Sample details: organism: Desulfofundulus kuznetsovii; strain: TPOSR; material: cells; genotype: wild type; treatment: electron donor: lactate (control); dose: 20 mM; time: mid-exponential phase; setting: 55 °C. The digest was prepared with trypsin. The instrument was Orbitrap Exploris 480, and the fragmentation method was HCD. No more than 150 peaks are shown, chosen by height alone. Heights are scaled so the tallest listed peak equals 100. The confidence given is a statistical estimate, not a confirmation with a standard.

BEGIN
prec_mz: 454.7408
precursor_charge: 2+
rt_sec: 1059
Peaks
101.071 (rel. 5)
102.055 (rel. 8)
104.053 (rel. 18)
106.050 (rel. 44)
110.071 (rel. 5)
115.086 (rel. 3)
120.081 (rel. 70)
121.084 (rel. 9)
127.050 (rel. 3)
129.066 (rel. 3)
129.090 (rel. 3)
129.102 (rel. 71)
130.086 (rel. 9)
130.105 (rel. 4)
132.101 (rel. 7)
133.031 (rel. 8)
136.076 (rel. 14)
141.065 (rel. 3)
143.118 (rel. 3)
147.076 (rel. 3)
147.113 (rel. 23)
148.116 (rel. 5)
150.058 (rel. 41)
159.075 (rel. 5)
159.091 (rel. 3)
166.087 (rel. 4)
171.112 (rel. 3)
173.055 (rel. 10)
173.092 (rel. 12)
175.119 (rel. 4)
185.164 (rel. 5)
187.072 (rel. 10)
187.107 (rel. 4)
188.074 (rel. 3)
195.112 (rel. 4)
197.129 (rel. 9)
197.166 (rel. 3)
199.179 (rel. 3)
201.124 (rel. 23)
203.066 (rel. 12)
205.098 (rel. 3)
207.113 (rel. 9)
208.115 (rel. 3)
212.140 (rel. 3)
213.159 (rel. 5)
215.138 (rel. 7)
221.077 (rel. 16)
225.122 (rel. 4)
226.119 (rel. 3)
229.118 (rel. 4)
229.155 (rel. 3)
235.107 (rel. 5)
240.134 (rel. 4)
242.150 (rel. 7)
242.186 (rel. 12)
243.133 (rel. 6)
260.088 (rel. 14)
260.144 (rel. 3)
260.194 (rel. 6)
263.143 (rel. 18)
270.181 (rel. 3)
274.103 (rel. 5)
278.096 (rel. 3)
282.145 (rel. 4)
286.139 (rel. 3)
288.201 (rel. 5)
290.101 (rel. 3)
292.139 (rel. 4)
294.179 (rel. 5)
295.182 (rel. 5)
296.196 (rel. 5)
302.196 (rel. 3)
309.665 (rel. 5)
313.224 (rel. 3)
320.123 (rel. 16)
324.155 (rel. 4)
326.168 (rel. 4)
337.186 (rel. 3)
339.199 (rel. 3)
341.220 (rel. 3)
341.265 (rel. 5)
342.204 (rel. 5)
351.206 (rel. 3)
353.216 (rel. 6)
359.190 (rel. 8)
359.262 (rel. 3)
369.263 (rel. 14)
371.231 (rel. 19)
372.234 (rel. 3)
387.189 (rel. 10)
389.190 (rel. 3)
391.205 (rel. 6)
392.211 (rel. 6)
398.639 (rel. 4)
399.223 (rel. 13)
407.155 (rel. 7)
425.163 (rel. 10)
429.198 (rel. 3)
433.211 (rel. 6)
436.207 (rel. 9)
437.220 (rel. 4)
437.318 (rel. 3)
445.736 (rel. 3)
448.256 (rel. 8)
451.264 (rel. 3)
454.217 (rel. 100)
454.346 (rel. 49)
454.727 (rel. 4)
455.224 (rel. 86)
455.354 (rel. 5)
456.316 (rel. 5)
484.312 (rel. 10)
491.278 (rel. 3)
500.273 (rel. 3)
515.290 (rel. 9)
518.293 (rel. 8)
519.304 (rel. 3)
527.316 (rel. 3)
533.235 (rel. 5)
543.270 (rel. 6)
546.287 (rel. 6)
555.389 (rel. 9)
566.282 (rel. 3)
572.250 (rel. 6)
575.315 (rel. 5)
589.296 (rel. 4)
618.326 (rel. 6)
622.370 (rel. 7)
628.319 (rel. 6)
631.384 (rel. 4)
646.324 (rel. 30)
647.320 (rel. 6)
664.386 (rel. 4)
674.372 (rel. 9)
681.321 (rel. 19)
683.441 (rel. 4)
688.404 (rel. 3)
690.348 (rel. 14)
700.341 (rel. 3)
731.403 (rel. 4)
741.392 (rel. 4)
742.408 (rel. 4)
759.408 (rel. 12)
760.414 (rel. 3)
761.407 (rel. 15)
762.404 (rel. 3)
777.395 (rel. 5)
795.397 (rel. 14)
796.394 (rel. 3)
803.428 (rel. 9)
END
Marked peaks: 106.050: y1+ +S, 221.077: y2+ +D, 278.096: y3+ +G, 425.163: y4+ +F, 795.397: y7+ +KEI, 242.186: b2+ +LK, 371.231: b3+ +E, 484.312: b4+ +I, 631.384: b5+ +F, 688.404: b6+ +G, 803.428: b7+ +D, 203.066: y2-H2O+, 260.088: y3-H2O+, 407.155: y4-H2O+, 389.190: y7-H2O++, 353.216: b3-H2O+, 456.316: a4+, 445.736: p-H2O++, 320.123: int(FGD), 433.211: int(IFGD), 102.055: imm E, 120.081: imm F, 121.084: imm F isotope, 372.234: b3+ isotope, 796.394: y7+ isotope
Possible identities:
1. LKEIFGDS (near certain)
Formula: C41H65N9O14 | Calculated monoisotopic mass: 907.4651 Da | Matched intensity: 22% | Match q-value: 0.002 | Protein match: Endonuclease, Uma2 family (Restriction endonuclease fold) (SAMN02745218_01088, A0A1M4XG42) | Location: 187-194 | Measured neutral mass: 907.467 Da